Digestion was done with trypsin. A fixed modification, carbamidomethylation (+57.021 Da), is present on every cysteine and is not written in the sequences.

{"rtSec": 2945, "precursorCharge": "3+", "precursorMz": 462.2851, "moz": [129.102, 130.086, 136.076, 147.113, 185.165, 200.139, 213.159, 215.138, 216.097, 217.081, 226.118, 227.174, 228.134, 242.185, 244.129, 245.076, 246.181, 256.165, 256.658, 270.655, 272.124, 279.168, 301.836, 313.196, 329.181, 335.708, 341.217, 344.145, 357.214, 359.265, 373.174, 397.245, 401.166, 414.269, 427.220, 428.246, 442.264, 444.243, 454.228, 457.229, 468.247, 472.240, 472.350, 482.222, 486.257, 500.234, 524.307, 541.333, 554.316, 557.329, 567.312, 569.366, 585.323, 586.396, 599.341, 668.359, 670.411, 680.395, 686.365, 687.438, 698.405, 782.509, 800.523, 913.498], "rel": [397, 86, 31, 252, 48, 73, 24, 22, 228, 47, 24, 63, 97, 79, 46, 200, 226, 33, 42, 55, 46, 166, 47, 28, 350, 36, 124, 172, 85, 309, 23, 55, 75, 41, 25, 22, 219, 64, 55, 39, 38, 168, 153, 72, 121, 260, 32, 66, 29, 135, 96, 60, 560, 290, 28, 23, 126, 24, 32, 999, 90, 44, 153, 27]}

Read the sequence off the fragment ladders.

The precursor at m/z 462.2851 with charge 3+ has a neutral mass of 1383.833 Da.

y series, C-terminal residue first, counted from water plus a proton (19.018):
y1 147.113: +128.095 = K
y2 246.181: +99.068 = V
y3 359.265: +113.084 = L/I
y4 472.350: +113.085 = L/I
y5 586.396: +114.046 = N
y6 687.438: +101.042 = T
y7 800.523: +113.085 = L/I
Last y ion to whole peptide (MH+): 584.32 = an unread stretch

b-ion ladder, read starting at the N-terminus, from a single proton (1.007):
b2 242.185: +241.178 = a gap (could be K + L/I, in either order)
b3 357.214: +115.029 = D
b4 486.257: +129.043 = E
b5 585.323: +99.066 = V
b6 698.405: +113.082 = L/I
b8 913.498: +215.093 = a gap (could be N + T, or Q + S, in either order)

These steps get as far as <gap 241.178>DEVLTNLLVK, leaving the gaps open. Mass does not tell L from I, so L stands for either.

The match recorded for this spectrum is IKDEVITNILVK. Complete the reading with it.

241.178 = IK (calculated 241.179)
Whole peptide: calculated 1383.834 Da, measured 1383.833.

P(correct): 99%
What each peak is:
y1-H2O 129.102
y1-NH3 130.086
y1 147.113
int. VI-CO 185.165
int. NI-CO 200.139
int. VI 213.159
int. IT 215.138
int. TN 216.097
int. DE-CO 217.081
int. IL 227.174
int. NI 228.134
b2 242.185
int. KD 244.129
int. DE 245.076
y2 246.181
int. ITN 329.181
y6-NH3^2+ 335.708
int. NIL 341.217
int. DEV 344.145
b3 357.214
y3 359.265
int. KDE 373.174
int. VITN 428.246
int. ITNI 442.264
int. DEVI 457.229
b4-H2O 468.247
int. KDEV 472.240
y4 472.350
b4 486.257
a5 557.329
b5-H2O 567.312
y5-NH3 569.366
b5 585.323
y5 586.396
y6-NH3 670.411
b6-H2O 680.395
y6 687.438
b6 698.405
y7-H2O 782.509
y7 800.523
b8 913.498